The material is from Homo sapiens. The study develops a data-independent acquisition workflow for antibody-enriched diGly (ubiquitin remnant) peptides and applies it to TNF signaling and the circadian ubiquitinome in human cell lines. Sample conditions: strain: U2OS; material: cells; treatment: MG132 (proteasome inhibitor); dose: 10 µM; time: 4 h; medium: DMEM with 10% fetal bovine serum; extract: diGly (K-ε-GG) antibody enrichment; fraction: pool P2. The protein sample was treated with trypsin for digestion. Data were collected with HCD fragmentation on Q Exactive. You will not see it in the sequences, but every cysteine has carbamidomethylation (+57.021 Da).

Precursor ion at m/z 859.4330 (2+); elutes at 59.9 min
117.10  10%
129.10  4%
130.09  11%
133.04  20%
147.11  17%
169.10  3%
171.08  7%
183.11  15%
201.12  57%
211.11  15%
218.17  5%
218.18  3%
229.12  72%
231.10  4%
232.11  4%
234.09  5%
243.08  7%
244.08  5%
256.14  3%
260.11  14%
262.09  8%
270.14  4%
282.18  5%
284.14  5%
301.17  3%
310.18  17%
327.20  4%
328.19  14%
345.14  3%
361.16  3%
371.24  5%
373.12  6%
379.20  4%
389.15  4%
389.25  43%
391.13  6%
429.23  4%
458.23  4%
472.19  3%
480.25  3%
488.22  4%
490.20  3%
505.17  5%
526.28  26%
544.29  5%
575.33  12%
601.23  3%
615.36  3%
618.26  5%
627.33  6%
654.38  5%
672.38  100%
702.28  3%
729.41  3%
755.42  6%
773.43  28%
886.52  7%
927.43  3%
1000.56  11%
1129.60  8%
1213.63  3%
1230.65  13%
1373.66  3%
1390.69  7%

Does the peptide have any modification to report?
Yes, namely a diglycine remnant of ubiquitin on K12.

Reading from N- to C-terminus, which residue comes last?
Residue: lysine (K).

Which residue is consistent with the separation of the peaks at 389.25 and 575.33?
They sit 186.08 apart, and that matches tryptophan (W) (residue mass 186.08).

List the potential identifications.
EVVCTENLTPWK(gg)K, probability 0.99

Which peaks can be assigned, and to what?
129.10 y1-H2O+
130.09 y1-NH3+
133.04 imm(C(cam))
147.11 y1+
201.12 a2+
211.11 b2-H2O+
229.12 b2+
231.10 int TE
232.11 int VC-CO
234.09 int CT-CO
244.08 int CT-H2O
256.14 int PW-CO
260.11 int VC
262.09 int CT
284.14 int PW
310.18 b3-H2O+
328.19 b3+
345.14 int TEN
361.16 int VCT
371.24 y2-H2O+
373.12 int CTE-H2O
389.25 y2+
391.13 int CTE
429.23 int WK(gg)
458.23 int TENL
488.22 b4+
490.20 int VCTE
505.17 int CTEN
526.28 int PWK(gg)
575.33 y3+
627.33 int TPWK(gg)
654.38 y4-H2O+
672.38 y4+
755.42 y5-H2O+
773.43 y5+
886.52 y6+
927.43 b8-H2O+
1000.56 y7+
1129.60 y8+
1213.63 y9-NH3+
1230.65 y9+
1373.66 y10-NH3+
1390.69 y10+

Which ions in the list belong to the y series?
y1, y2, y3, y4, y5, y6, y7, y8, y9 and y10.

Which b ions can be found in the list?
b2, b3 and b4.